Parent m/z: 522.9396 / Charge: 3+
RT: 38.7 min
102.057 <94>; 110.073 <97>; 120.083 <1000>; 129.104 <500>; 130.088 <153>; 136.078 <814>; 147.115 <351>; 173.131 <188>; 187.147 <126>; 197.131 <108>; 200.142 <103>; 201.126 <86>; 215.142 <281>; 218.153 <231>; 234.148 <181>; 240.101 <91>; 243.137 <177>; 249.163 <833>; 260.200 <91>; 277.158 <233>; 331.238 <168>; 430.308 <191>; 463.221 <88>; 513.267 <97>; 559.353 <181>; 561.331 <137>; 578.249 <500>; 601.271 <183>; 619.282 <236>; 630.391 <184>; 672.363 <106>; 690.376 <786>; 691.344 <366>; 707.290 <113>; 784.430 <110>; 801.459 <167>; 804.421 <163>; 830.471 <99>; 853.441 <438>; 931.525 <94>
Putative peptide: KMEETFGNAEVIAK, 99%
Error: +13.4 ppm; Backbone bonds with an ion: 8 of 13
Fragment ions: {"102.057": "Imm-E", "120.083": "Imm-F", "129.104": "y1-H2O", "130.088": "y1-NH3", "147.115": "y1", "200.142": "y2-H2O", "201.126": "y2-NH3", "218.153": "y2", "331.238": "y3", "430.308": "y4", "559.353": "y5", "601.271": "b5-H2O", "619.282": "b5", "630.391": "y6", "784.430": "y8-NH3", "801.459": "y8"}

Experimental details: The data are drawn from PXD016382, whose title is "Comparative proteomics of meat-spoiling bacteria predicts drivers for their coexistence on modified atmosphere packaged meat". The sample: material: bacterial cells; medium: meat simulation medium; time: exponential growth phase. The peptides result from digestion with trypsin. Acquisition: HCD on Q Exactive HF-X.